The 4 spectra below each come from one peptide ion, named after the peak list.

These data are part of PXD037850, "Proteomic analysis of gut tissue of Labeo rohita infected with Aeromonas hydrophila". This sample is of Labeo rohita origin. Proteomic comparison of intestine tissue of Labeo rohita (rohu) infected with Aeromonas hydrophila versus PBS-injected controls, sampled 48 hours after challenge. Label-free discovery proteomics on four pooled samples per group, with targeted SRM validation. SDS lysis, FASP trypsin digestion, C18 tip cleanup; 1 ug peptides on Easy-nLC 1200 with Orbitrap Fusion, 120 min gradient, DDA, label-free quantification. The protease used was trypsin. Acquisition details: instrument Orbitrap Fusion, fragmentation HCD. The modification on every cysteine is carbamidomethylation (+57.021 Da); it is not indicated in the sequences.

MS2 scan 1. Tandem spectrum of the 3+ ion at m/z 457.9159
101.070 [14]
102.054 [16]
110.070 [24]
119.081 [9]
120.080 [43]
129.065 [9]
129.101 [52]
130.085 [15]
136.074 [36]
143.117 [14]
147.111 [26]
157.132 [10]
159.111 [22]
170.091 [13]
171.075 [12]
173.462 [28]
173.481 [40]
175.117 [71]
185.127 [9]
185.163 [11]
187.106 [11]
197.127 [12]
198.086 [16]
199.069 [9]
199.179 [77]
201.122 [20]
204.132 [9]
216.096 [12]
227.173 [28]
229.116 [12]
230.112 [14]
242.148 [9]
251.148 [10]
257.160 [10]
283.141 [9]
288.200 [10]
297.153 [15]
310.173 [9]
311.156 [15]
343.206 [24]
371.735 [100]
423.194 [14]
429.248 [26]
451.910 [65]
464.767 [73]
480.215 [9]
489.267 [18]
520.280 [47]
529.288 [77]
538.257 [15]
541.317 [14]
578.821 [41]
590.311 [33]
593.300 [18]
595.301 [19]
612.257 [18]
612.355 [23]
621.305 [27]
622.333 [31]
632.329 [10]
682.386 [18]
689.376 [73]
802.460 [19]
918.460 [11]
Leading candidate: QSVEADIANLRR
How sure: fairly confident, 90%
Other possibilities: none close
Theoretical neutral mass: 1370.7266 Da; Cleavages seen: 7 of 11
Peak annotations: 371.735 is y6^2+, 529.288 is y9^2+, 464.767 is y8^2+, 175.117 is y1, 451.910 is precursor-18^3+, 520.280 is y9-18^2+, 578.821 is y10^2+, 590.311 is b11-18^2+, 622.333 is y11^2+, 429.248 is y7^2+, 612.355 is y5-17, 159.111 is internal-SV-28, 612.257 is b6-18, 102.054 is immonium E, 198.086 is b2-18, 297.153 is b3-18, 101.070 is a1, 541.317 is y4-17, 216.096 is b2, 187.106 is internal-SV, 157.132 is internal-IA-28, 185.127 is internal-IA, 199.069 is b2-17
Probably mixed in: LDGHGLPPELPAR/3 at m/z 457.92, with 229.116 is b2, 343.206 is y3, 423.194 is b4, 480.215 is b5, 593.300 is b6, 682.386 is y6

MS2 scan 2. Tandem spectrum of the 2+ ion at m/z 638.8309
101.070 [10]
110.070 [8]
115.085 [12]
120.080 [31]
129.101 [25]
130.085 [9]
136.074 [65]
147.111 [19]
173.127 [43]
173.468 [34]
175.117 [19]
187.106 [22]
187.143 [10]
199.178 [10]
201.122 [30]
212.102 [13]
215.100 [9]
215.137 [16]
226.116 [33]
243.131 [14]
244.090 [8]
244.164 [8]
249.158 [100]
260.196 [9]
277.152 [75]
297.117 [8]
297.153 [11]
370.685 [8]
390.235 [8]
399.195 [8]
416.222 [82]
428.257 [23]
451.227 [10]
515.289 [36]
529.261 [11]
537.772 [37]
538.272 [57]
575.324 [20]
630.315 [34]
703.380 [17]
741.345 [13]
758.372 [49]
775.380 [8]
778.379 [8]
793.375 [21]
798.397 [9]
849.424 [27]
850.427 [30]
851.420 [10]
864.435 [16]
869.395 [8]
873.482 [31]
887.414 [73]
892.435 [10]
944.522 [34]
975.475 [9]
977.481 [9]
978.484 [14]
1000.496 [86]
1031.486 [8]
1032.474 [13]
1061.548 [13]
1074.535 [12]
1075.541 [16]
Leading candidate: YLLEQDVPGSR
How sure: confident, 99%
Other possibilities: none close
Theoretical neutral mass: 1275.6459 Da; Cleavages seen: 7 of 10; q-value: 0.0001; Protein: EH domain-containing protein 2 (H4Q32_014268, A0ABQ8LTC3); Taxon: Labeo rohita
Peak annotations: 249.158 is a2, 1000.496 is y9, 416.222 is y4, 277.152 is b2, 887.414 is y8, 136.074 is immonium Y, 758.372 is y7, 515.289 is y5, 630.315 is y6, 187.106 is internal-DV-28, 175.117 is y1, 215.137 is internal-LE-28, 243.131 is internal-LE, 741.345 is y7-17, 101.070 is immonium Q, 215.100 is internal-DV, 370.685 is y7-18^2+, 399.195 is y4-17, 390.235 is b3, 244.090 is internal-QD

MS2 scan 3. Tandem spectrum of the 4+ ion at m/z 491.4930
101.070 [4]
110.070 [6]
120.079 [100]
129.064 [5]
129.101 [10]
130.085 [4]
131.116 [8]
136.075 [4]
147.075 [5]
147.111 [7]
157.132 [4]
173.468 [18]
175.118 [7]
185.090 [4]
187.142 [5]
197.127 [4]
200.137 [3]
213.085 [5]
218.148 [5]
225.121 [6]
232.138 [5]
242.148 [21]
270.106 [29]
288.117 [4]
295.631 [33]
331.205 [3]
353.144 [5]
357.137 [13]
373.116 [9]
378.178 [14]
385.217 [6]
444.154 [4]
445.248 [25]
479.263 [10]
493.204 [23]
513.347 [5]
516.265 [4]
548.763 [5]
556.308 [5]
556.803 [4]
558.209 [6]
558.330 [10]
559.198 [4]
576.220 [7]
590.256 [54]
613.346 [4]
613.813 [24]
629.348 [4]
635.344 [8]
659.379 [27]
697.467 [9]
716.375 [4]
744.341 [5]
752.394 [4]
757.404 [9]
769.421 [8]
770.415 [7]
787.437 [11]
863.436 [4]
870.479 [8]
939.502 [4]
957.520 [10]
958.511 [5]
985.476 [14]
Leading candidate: IQLQHHISPGDFPDCAK
How sure: confident, 99%
Other possibilities: none close
Theoretical neutral mass: 1961.9418 Da; Cleavages seen: 10 of 16; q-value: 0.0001; Protein: EH domain-containing protein 2 (H4Q32_014268, A0ABQ8LTC3); Taxon: Labeo rohita
Peak annotations: 120.079 is immonium F, 590.256 is y5, 295.631 is y5^2+, 270.106 is internal-PGD, 613.813 is b11^2+, 493.204 is y4, 242.148 is b2, 378.178 is y3, 357.137 is internal-SPGD, 479.263 is b8^2+, 129.101 is y1-18, 957.520 is b8, 373.116 is internal-PDC, 757.404 is b6, 870.479 is b7, 147.111 is y1, 110.070 is immonium H, 225.121 is b2-17, 213.085 is internal-PD, 218.148 is y2, 939.502 is b8-18, 185.090 is internal-SP, 444.154 is internal-PDCA, 516.265 is internal-LQHH, 130.085 is y1-17, 101.070 is immonium Q, 200.137 is y2-18

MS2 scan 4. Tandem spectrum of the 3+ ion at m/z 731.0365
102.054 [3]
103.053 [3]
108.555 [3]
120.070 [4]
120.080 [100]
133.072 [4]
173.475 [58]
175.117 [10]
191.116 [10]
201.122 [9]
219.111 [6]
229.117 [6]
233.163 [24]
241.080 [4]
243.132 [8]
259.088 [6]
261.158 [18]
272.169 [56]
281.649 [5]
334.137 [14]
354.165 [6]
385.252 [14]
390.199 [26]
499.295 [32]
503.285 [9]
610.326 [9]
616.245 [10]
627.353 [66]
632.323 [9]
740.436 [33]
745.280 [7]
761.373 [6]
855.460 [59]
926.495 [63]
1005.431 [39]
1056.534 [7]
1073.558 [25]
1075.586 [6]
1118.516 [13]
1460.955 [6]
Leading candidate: LFELEEEDLFADIQNLPR
How sure: confident, 99%
Other possibilities: none close
Theoretical neutral mass: 2190.0845 Da; Cleavages seen: 15 of 17; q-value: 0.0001; Protein: EH domain-containing protein 2 (H4Q32_014268, A0ABQ8LTC3); Taxon: Labeo rohita
Peak annotations: 120.080 is immonium F, 627.353 is y5, 926.495 is y8, 855.460 is y7, 272.169 is y2, 1005.431 is b8, 740.436 is y6, 499.295 is y4, 390.199 is b3, 1073.558 is y9, 233.163 is a2, 261.158 is b2, 334.137 is internal-FAD, 385.252 is y3, 1118.516 is b9, 191.116 is internal-FA-28, 175.117 is y1, 201.122 is internal-DL-28, 610.326 is y5-17, 503.285 is b4, 632.323 is b5, 243.132 is internal-EL, 1056.534 is y9-17, 219.111 is internal-FA, 761.373 is b6, 229.117 is internal-DL, 259.088 is internal-EE, 241.080 is internal-EE-18, 102.054 is immonium E